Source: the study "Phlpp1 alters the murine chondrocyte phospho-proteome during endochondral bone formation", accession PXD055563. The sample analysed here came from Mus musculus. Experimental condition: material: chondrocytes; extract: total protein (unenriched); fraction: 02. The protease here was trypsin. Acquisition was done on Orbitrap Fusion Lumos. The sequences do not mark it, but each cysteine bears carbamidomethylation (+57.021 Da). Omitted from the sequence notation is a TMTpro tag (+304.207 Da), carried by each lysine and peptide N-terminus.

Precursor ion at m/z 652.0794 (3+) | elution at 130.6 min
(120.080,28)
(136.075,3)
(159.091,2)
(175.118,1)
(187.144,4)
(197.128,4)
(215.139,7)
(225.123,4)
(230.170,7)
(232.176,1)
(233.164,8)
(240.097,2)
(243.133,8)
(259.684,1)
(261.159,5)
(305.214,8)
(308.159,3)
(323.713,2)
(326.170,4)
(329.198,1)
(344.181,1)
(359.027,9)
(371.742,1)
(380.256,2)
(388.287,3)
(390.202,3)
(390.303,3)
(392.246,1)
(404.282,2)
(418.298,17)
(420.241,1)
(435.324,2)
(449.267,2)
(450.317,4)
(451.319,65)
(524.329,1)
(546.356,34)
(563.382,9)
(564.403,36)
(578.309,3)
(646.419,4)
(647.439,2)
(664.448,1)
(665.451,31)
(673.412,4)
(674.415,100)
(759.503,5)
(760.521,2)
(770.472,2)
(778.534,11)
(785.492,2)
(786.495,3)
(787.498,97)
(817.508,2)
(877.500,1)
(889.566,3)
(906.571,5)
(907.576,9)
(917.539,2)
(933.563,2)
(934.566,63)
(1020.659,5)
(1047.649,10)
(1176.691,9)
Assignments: 120.080: imm(F); 187.144: LT-CO internal; 197.128: LT-H2O internal; 215.139: LT internal; 225.123: IE-H2O internal; 233.164: LF-CO internal; 243.133: IE internal; 261.159: LF internal; 305.214: cleaved tag; 326.170: ELT-H2O internal; 344.181: ELT internal; 390.202: FIE internal; 390.303: a1; 418.298: b1; 451.319: y1; 546.356: b2; 564.403: y2; 646.419: a3; 647.439: y3-H2O; 665.451: y3; 674.415: b3; 759.503: a4; 760.521: y4-H2O; 770.472: b4-NH3; 778.534: y4; 787.498: b4; 889.566: y5-H2O; 906.571: a5; 907.576: y5; 917.539: b5-NH3; 934.566: b5; 1020.659: y6; 1047.649: b6; 1176.691: b7
Interpretation: LQQLFIELTLK (confidence 0.60); LQQIFIELTLK (confidence 0.40)
Leucine and isoleucine cannot be told apart here.